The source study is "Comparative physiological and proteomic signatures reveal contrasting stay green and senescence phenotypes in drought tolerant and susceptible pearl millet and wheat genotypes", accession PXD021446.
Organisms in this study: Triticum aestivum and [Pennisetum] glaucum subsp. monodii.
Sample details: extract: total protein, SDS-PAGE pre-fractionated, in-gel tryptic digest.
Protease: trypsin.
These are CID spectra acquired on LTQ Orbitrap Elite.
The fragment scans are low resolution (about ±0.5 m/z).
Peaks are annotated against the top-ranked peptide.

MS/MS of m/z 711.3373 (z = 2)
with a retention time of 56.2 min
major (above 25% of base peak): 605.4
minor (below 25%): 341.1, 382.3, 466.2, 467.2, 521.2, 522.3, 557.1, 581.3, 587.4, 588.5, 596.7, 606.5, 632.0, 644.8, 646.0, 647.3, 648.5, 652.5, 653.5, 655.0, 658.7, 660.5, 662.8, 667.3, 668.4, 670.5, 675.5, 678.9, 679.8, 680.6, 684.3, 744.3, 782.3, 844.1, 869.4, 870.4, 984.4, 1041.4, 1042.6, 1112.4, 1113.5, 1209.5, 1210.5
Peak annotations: y3 (466.2) | y3 M+1 (467.2) | y10(2+) (521.2) | y4 (581.3) | y12-H2O(2+) or y12-NH3(2+) (596.7) | y12(2+) (605.4) | y13(2+) (655.0) | y7 (782.3) | y8 (869.4) | y8 M+1 (870.4) | y10 (1041.4) | y10 M+1 (1042.6) | y11 (1112.4) | y11 M+1 (1113.5) | y12 (1209.5) | y12 M+1 (1210.5)
Peptide: (ac)-AVPAGDSSGGDKYR (0.99)
PTMs: acetylation on the N-terminus
Molecular formula: C59H92N18O23
Mass error: +1.2 ppm
Matched intensity: 75%
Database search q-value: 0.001
Precursor neutral mass: 1420.660 Da